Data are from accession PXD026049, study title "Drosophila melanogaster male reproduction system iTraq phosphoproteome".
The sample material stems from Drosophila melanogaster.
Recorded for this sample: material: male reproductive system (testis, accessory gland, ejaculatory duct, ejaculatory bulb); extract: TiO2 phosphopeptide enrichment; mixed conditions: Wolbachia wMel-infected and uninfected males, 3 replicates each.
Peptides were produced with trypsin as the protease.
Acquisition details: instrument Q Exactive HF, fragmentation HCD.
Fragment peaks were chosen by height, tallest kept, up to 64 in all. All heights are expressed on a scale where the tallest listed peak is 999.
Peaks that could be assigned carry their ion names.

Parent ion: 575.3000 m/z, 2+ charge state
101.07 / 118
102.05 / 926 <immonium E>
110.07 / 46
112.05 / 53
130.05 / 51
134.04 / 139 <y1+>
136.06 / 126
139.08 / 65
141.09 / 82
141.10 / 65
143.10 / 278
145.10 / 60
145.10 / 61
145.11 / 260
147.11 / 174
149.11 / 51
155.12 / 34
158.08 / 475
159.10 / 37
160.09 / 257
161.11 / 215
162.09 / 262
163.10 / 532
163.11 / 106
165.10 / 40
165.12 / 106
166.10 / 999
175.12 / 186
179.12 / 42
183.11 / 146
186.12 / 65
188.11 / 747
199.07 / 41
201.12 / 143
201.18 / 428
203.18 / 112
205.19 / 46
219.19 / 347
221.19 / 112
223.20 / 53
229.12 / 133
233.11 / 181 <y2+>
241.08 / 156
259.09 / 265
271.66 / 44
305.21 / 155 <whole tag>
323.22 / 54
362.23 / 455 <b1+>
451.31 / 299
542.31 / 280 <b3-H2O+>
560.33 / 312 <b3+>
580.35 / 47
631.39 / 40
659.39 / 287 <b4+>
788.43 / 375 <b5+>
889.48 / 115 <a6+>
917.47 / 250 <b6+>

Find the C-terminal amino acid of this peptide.
Aspartate [D].

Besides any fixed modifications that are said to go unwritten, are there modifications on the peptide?
Yes. On the peptide: an iTRAQ 8-plex tag on the N-terminus.

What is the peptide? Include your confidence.
[iTRAQ8plex]-GPTVEEVD (high)

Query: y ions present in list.
y1 and y2.